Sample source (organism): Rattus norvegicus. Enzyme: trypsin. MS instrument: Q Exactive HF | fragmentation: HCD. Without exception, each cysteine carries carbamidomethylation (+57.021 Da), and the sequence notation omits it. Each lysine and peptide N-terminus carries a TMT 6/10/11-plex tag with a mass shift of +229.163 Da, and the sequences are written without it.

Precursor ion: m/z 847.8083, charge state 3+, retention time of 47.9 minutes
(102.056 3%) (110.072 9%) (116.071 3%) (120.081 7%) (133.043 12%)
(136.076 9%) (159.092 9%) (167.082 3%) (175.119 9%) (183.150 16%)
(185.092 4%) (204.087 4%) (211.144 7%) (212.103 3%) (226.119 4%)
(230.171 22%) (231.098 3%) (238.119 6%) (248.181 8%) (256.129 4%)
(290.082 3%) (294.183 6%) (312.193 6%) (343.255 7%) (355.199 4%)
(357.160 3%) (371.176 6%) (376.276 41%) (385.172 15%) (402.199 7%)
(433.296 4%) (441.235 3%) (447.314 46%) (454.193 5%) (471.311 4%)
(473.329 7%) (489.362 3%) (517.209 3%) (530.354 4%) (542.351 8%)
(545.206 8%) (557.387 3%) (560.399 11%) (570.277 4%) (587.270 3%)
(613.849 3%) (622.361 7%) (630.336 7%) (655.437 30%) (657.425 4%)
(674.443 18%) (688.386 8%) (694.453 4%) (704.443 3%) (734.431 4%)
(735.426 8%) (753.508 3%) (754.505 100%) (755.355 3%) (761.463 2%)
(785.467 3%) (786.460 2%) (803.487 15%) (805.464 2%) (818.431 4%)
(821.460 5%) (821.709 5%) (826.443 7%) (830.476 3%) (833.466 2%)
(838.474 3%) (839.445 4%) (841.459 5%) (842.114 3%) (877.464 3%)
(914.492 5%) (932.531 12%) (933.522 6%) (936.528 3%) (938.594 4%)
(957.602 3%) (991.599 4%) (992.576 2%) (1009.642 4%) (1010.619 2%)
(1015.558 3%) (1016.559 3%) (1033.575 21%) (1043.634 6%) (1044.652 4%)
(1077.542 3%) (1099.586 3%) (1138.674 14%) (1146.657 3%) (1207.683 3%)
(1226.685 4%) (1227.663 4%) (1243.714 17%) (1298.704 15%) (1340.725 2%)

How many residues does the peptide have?
Residue count: 19.

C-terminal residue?
Lysine, i.e. K.

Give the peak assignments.
y1 376.28
y2 447.31
y3 560.40
y4 674.44
y5 803.49
y6 932.53
y7 1033.58
y8 1146.66
y9 1243.71
y9^2 622.36
b1 343.26
b2 471.31
b3 542.35
b4 655.44
b5 754.51
b7 938.59
b9 1138.67
b10 1298.70
y5-H2O 785.47
y5-NH3 786.46
y7-H2O 1015.56
y7-NH3 1016.56
y9-NH3 1226.69
y9-NH3^2 613.85
internal PS-H2O 167.08
internal PI-CO 183.15
internal PS 185.09
internal PI 211.14
internal TE 231.10
internal PSA-H2O 238.12
internal PSA 256.13
internal EC 290.08
internal PIT-H2O 294.18
internal PIT 312.19
internal VPSA 355.20
internal CPI 371.18
internal PSAE 385.17
internal PITE 441.24
internal PSAEC 545.21
internal PITEE 570.28
Imm-E 102.06
Imm-C(cam) 133.04
intact tag 230.17

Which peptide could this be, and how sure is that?
LQALVPSAECPITEENLAK
Match probability: 99%
Other candidates: -

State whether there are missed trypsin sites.
Missed sites: 0.

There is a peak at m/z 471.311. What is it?
Peak m/z 471.311 -> b2: the first 2 residues (LQ), charge 1+.

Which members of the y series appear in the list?
y1, y2, y3, y4, y5, y6, y7, y8 and y9.

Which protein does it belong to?
Germinal-center associated nuclear protein (Mcm3ap, A6JKD0), residues 1273 to 1291.